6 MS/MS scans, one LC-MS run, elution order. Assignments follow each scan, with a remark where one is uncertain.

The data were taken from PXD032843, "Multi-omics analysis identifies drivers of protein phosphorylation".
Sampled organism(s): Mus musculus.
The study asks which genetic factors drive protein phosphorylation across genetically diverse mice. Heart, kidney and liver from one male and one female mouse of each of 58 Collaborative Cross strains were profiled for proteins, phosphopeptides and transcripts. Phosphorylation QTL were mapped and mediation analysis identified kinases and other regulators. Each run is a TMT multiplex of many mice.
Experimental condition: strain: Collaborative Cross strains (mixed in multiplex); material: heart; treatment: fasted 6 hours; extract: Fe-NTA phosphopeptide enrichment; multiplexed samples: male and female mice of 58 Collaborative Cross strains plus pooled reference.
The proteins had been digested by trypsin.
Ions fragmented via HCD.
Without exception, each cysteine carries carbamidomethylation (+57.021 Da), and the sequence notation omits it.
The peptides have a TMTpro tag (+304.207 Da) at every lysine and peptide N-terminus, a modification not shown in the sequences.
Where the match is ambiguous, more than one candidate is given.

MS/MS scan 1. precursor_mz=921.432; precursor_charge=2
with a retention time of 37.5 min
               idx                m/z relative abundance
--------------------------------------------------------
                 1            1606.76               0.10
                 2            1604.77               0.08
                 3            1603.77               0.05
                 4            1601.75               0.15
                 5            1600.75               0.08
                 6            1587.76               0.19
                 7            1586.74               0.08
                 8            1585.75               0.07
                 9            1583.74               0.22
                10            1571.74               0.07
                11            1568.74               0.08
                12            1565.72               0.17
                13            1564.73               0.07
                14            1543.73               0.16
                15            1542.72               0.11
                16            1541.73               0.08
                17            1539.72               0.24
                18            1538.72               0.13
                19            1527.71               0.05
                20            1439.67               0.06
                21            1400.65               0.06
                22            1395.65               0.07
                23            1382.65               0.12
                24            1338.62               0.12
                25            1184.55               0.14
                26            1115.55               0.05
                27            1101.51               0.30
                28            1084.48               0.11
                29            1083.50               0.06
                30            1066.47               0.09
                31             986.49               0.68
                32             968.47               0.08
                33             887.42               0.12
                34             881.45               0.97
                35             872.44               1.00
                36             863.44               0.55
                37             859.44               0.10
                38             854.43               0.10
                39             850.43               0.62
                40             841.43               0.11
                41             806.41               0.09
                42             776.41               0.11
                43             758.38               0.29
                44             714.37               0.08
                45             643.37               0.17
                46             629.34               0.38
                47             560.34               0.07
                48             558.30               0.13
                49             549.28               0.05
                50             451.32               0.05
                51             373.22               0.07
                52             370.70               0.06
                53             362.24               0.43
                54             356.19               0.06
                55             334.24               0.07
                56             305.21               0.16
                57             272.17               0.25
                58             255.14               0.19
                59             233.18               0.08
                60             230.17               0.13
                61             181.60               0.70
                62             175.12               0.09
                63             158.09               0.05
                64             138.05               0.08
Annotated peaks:
175.12: y1 +R
272.17: y2 +P
373.22: y3 +T
558.30: y5 +GQ
629.34: y6 +A
758.38: y7 +E
887.42: y8 +E
986.49: y9 +V
1101.51: y10 +D
362.24: b1 +G
560.34: b3 +PT
1084.48: b7
158.09: y1-17
255.14: y2-17
356.19: y3-17
968.47: y9-18
1083.50: y10-18
1184.55: y11-98
1382.65: y13-98
643.37: b4-98
1066.47: b7-18
1115.55: b8-98
334.24: a1
872.44: precursor-98^2
305.21: cleaved tag
Candidate peptides:
1. GPTT(ph)DVEEAGQTPR (confidence 0.99)

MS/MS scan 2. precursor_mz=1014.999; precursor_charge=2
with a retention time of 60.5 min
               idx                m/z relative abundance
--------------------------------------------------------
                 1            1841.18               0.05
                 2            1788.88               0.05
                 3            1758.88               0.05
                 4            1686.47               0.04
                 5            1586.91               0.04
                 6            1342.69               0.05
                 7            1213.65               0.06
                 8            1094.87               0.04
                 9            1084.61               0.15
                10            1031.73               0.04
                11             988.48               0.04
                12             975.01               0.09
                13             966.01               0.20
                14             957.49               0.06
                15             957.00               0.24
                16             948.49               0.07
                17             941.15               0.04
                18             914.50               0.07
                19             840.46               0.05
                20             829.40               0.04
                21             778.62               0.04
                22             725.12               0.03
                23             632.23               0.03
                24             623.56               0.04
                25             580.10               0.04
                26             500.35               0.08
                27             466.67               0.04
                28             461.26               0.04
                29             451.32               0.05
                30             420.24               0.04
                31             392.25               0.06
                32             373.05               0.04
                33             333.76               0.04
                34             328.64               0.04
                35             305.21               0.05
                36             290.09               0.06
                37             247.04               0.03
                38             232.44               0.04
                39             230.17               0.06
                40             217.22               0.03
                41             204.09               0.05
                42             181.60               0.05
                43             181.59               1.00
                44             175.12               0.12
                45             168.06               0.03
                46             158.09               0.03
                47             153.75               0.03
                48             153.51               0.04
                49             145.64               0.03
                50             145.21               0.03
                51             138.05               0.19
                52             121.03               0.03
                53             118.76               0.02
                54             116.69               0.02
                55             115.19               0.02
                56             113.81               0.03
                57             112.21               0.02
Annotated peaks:
175.12: y1 +R
500.35: y4 +VIL
914.50: y8
1084.61: y10 +GI
1213.65: y11 +E
1342.69: y12 +E
392.25: b1 +S
158.09: y1-17
840.46: y7-17
420.24: y7-18^2
461.26: b2-98
966.01: precursor-98^2
305.21: cleaved tag
Candidate peptides:
1. SS(ph)QEEGIGNNEVILR (confidence 0.95)

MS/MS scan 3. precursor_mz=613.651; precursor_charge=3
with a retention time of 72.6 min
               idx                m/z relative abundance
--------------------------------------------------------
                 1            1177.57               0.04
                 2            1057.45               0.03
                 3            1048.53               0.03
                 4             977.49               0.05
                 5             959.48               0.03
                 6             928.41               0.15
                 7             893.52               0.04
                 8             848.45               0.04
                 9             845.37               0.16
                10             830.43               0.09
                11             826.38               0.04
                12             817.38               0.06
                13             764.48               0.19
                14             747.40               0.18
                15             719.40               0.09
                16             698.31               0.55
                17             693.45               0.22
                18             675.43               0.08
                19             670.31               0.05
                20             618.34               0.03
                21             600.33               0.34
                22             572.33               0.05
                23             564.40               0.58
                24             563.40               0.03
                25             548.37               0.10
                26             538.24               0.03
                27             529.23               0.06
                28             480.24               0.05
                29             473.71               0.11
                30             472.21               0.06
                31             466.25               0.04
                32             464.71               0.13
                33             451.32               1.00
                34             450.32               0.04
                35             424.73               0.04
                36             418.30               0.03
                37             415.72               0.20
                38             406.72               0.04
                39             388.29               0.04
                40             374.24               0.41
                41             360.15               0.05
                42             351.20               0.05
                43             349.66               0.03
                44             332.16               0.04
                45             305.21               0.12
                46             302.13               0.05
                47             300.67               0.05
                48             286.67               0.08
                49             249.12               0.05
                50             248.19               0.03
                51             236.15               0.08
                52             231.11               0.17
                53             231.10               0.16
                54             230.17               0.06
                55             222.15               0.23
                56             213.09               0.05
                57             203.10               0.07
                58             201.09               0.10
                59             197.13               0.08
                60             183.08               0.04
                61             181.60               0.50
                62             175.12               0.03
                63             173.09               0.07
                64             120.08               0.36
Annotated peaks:
451.32: y1 +K
564.40: y2 +L
693.45: y3 +E
764.48: y4 +A
893.52: y5 +E
472.21: b1 +S(ph)
698.31: b3 +PE
845.37: b4 +F
675.43: y3-18
374.24: y4-17^2
600.33: b3-98
747.40: b4-98
848.45: b5-98
928.41: b5-18
977.49: b6-98
1057.45: b6-18
1048.53: b7-98
1177.57: b8-98
670.31: a3
817.38: a4
173.09: EA-28 internal
183.08: EA-18 internal
201.09: EA internal
203.10: TE-28 internal
213.09: TE-18 internal
231.10: TE internal
231.11: FT-18 internal
249.12: FT internal
302.13: TEA internal
120.08: F immonium
305.21: cleaved tag
Candidate peptides:
1. S(ph)PEFTEAELK (confidence 0.99)

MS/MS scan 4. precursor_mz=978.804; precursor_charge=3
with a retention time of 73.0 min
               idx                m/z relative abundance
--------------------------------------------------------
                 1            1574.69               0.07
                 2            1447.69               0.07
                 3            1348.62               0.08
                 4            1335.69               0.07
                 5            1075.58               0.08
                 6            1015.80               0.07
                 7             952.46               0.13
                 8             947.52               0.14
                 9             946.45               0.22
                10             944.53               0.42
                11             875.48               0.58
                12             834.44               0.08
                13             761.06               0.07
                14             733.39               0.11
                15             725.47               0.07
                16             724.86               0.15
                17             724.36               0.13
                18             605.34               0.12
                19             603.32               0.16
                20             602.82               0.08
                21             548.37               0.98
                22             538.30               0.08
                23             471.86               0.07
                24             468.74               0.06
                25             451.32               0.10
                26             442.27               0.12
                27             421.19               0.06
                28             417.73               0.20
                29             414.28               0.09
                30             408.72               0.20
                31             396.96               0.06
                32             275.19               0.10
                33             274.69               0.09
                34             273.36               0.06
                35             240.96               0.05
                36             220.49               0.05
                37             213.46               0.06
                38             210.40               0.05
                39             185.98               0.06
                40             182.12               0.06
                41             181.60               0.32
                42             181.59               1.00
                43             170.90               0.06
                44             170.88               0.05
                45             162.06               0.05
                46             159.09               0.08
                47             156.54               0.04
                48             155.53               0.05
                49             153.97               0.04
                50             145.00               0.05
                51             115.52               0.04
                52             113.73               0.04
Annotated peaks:
451.32: y1 +K
548.37: y2 +P
274.69: y2^2
442.27: b1 +H
605.34: b2 +Y
733.39: b3 +Q
834.44: b4 +T
417.73: b4^2
947.52: b5 +I
1075.58: b6 +Q
538.30: b6^2
602.82: b7^2 +E
724.36: b10^2 +AGD
944.53: y6-98
408.72: b4-18^2
414.28: a1
159.09: W immonium
724.86: b10^2 M+1
Candidate peptides:
1. HYQTIQEAGDWCVPS(ph)TEPK (confidence 0.80)
2. HYQTIQEAGDWCVPST(ph)EPK (confidence 0.20)
The fragments leave the site open.

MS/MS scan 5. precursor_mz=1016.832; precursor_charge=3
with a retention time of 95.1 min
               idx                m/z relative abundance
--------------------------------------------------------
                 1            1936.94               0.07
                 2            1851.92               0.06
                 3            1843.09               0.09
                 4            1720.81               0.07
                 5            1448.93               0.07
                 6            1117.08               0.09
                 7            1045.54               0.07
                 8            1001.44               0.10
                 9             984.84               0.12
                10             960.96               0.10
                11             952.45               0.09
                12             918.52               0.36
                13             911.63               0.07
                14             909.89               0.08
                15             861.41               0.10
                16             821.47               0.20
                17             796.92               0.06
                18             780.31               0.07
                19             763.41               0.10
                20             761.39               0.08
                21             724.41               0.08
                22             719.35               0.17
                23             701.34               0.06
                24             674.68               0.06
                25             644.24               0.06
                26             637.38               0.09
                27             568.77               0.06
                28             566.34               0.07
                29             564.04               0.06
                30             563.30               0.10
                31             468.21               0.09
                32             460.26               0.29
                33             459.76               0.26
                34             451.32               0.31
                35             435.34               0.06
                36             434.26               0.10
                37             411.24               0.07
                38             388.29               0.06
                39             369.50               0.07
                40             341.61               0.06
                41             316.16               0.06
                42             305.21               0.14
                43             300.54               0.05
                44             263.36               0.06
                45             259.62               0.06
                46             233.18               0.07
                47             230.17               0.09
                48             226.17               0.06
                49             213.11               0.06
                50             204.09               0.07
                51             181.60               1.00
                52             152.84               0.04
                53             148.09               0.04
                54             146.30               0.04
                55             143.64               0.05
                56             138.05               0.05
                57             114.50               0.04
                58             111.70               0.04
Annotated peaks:
451.32: y1 +K
566.34: y2 +D
637.38: y3 +A
724.41: y4 +S
821.47: y5 +P
411.24: y5^2
918.52: y6 +P
459.76: y6^2
434.26: b1 +E
563.30: b2 +E
719.35: b4-98
468.21: PPSAD internal
305.21: cleaved tag
460.26: y6^2 M+1
Candidate peptides:
1. EESS(ph)PCRPVFEDLSLPPSADK (confidence 0.65)
2. EES(ph)SPCRPVFEDLSLPPSADK (confidence 0.20)
The fragments leave the site open.

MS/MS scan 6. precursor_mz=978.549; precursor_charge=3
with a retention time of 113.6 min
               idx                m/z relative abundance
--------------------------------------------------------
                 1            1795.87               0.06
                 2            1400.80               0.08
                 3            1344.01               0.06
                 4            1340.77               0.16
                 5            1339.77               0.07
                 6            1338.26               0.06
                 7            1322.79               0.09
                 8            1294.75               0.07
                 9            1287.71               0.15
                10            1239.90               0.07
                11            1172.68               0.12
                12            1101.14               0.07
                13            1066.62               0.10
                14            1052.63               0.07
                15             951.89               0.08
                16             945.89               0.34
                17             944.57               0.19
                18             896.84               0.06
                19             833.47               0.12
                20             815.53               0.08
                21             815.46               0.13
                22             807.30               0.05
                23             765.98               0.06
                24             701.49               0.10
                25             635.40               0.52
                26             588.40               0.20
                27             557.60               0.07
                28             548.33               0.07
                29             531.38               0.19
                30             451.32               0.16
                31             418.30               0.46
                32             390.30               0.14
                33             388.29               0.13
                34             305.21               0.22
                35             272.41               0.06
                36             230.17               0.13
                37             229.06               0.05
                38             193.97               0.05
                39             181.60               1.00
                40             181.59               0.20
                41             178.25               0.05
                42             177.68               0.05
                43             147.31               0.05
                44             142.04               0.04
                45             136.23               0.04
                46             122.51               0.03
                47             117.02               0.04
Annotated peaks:
451.32: y1 +K
635.40: y3 +PS
418.30: b1 +L
531.38: b2 +L
588.40: b3 +G
701.49: b4 +L
815.53: b5 +N
944.57: b6 +E
1172.68: b8 +LD
1287.71: b9 +D
1400.80: b10 +L
1066.62: b14^2
833.47: y5-98
1322.79: y7-98
815.46: y9-17^2
1101.14: b15-98^2
390.30: a1
945.89: precursor-98^3
305.21: cleaved tag
Candidate peptides:
1. LLGLNELDDLLGKES(ph)PSK (confidence 0.99)